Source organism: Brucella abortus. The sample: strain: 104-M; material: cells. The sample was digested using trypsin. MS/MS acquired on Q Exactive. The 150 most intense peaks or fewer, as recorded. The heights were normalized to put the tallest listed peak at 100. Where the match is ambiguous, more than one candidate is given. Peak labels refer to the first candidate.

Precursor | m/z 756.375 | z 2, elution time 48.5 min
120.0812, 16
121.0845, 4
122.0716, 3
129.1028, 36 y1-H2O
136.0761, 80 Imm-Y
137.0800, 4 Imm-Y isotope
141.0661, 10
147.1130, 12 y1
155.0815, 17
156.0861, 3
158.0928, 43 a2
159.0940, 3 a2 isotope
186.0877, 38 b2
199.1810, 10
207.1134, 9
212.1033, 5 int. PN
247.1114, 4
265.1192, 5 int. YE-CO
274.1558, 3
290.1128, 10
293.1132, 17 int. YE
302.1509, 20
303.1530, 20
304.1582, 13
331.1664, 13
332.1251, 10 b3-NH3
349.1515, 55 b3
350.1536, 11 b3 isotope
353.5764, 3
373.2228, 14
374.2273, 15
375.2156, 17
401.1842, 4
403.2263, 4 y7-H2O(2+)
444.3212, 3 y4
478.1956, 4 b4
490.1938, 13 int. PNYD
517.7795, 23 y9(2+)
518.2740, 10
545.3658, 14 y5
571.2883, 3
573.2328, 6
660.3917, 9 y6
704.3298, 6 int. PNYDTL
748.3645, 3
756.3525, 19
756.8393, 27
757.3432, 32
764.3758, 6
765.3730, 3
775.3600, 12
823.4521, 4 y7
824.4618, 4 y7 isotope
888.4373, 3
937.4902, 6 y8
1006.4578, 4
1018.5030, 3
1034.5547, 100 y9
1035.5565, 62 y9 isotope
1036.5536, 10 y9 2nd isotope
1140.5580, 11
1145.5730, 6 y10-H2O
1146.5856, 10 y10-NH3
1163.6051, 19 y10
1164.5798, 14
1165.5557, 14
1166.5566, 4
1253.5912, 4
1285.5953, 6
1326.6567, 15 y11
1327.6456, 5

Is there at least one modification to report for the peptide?
Nope.

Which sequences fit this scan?
* NAYEPNYDTLALK - firm

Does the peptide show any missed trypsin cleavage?
It has none.